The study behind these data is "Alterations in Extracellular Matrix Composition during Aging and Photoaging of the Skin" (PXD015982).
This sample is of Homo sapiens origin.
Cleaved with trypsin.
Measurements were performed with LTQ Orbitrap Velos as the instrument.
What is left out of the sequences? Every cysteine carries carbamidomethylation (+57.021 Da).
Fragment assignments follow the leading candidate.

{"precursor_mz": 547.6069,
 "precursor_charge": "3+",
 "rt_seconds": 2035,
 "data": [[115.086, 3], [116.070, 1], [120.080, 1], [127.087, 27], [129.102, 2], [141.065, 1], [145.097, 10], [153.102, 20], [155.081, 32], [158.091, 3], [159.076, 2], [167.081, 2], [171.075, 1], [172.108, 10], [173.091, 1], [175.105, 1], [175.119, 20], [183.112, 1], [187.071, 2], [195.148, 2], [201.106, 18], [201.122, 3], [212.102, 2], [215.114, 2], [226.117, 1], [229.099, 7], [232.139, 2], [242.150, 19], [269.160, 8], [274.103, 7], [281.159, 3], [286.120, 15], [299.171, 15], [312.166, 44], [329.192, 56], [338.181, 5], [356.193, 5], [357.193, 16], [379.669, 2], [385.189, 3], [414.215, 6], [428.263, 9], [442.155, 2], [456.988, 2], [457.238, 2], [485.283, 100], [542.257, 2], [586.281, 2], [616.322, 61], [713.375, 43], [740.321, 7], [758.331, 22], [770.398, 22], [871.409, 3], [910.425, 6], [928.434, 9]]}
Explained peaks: 175.119: y1+ +R, 232.139: y2+ +G, 329.192: y3+ +P, 428.263: y4+ +V, 485.283: y5+ +G, 616.322: y6+ +M, 713.375: y7+ +P, 357.193: y7++, 770.398: y8+ +G, 171.075: b2+ +GP[+15.9949], 299.171: b3+ +K, 356.193: b4+ +G, 586.281: b6+ +ET, 758.331: b8+ +GD, 379.669: b8++, 871.409: b9+ +L, 928.434: b10+ +G, 158.091: y1-NH3+, 215.114: y2-NH3+, 312.166: y3-NH3+, 281.159: b3-H2O+, 338.181: b4-H2O+, 740.321: b8-H2O+, 910.425: b10-H2O+, 127.087: int. GP-CO, 141.065: int. TG-H2O, 155.081: int. GP, 159.076: int. TG, 187.071: int. GE, 201.106: int. PM-CO, 229.099: int. PM, 242.150: int. P[+15.9949]K, 274.103: int. TGD, 286.120: int. GPM, 385.189: int. PMGV
First choice: GP[+15.9949]KGETGDLGPMGVPGR (confidence 65%)
Precursor neutral mass: 1639.799 Da